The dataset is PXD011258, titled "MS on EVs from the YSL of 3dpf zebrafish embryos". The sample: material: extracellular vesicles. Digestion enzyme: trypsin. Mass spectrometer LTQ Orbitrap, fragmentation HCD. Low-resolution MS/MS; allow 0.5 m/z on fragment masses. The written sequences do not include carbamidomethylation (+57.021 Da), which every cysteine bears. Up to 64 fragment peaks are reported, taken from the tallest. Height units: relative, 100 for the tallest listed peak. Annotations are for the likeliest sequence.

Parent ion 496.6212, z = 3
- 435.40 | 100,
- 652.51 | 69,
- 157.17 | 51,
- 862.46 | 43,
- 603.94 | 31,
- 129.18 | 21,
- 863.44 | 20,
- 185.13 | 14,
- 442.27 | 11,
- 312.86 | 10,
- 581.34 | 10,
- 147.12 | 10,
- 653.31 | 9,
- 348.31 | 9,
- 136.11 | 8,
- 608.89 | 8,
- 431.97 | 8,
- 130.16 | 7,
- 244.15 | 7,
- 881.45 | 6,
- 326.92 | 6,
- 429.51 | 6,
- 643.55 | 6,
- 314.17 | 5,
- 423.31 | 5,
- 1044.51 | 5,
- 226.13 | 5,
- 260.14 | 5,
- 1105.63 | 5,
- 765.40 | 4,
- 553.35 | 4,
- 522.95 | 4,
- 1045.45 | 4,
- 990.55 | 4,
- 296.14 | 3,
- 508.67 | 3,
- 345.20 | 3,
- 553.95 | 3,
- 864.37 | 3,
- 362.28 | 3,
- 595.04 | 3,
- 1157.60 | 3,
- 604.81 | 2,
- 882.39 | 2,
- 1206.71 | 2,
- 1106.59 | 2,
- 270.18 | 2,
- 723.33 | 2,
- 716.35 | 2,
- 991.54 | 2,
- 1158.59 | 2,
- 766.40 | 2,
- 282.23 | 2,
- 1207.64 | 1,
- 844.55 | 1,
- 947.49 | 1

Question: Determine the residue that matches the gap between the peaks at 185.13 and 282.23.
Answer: The gap equals 97.10 and corresponds to proline (P), which has a residue mass of 97.05.

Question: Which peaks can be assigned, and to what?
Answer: 147.12 is y1+, 260.14 is y2+, 423.31 is y3+, 581.34 is y5+, 326.92 is y6++, 765.40 is y7+, 862.46 is y8+, 431.97 is y8++, 990.55 is y9+, 1105.63 is y10+, 553.35 is y10++, 1206.71 is y11+, 603.94 is y11++, 435.40 is y12+++, 185.13 is b2+, 282.23 is b3+, 723.33 is b7+, 362.28 is b7++, 129.18 is y1-H2O+, 643.55 is y12-H2O++, 157.17 is a2+, 652.51 is y12++ or y6+, 136.11 is immonium Y, 766.40 is y7+ iso1, 863.44 is y8+ iso1, 991.54 is y9+ iso1, 1106.59 is y10+ iso1, 1207.64 is y11+ iso1

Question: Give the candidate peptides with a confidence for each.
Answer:
1. ALPTDKPLASAYLK, 0.99

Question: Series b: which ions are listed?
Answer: b2, b3 and b7.

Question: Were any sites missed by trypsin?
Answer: Missed sites: 0.

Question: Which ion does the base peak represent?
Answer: m/z: 435.40 | Ion: y12+++ | Description: the last 12 residues (PTDKPLASAYLK), charge 3+